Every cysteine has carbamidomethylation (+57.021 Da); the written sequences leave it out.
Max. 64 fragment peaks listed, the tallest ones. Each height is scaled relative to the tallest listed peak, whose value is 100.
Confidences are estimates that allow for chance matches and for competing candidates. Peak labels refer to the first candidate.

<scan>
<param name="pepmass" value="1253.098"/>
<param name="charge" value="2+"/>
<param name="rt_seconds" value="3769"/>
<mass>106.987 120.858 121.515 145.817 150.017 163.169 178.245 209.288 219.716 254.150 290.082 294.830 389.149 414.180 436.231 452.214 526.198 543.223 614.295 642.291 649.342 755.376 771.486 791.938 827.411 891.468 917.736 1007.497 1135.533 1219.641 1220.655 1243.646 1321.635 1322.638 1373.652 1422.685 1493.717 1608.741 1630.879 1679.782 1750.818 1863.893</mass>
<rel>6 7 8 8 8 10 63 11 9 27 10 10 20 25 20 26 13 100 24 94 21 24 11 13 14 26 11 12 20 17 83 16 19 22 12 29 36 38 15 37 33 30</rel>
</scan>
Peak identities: b(2) at 254.150 | internal CE at 290.082 | internal CEV at 389.149 | b(3) at 414.180 | y(3) at 436.231 | b(4)-NH3 at 526.198 | b(4) at 543.223 | a(5) at 614.295 | b(5) at 642.291 | y(5) at 649.342 | b(6) at 755.376 | y(7) at 891.468 | y(9) at 1135.533 | y(11) at 1321.635 | y(11) isotope at 1322.638 | y(12) at 1422.685 | y(13) at 1493.717 | y(14) at 1608.741 | y(15) at 1679.782 | y(16) at 1750.818 | y(17) at 1863.893
Best candidate: [Delta:H(2)C(2)]-LNCEVIAADATSVEDLENVFNR
Posterior probability: 0.85
Also possible: none close
Mods: an acetaldehyde adduct on the N-terminus
Explained intensity: 64%
Cleavages seen: 14 of 21

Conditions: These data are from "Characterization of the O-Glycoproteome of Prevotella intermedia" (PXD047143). The sample was obtained from Prevotella intermedia ATCC 25611 = DSM 20706. Experimental condition: strain: ATCC 25611. Protein digestion was performed with trypsin. Acquisition was done on Orbitrap Fusion Lumos.